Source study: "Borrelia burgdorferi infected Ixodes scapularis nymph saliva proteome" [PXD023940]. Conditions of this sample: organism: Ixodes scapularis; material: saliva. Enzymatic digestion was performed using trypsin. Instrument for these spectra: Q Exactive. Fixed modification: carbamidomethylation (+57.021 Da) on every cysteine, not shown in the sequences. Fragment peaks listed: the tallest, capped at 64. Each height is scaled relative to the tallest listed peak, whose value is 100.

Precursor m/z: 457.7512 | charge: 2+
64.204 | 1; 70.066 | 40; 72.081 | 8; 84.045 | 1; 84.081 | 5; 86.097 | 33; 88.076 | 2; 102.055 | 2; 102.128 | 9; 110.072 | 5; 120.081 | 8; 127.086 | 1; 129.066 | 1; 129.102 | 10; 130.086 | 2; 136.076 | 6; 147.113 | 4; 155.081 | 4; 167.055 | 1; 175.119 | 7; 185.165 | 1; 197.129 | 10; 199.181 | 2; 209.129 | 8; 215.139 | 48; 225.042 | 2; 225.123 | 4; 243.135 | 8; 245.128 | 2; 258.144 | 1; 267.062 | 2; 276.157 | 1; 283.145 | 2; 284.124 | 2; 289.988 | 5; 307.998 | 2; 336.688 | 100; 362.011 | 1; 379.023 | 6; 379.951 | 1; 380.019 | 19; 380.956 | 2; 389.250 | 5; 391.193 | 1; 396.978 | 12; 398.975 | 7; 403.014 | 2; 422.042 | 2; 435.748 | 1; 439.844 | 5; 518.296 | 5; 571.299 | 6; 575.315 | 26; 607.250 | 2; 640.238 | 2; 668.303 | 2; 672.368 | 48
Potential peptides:
  ELPGETIR - 95%
Modified residues: none
Formula: C39H67N11O14
Precursor error: +1.0 ppm
Cleavages seen: 5 of 7
Protein: Chitin-binding type-2 domain-containing protein (8038184, B7QA57)
Taxon: Ixodes scapularis
Observed mass: 913.488 Da
Fragment assignments: 70.066: P immonium, 84.045: E-H2O immonium, 86.097: L/I immonium, 102.055: a1, 127.086: int(PG-CO), 155.081: int(PG), 175.119: y1, 215.139: a2, 225.123: b2-H2O, 243.135: b2, 284.124: int(PGE), 336.688: y6++, 389.250: y3, 518.296: y4, 575.315: y5, 672.368: y6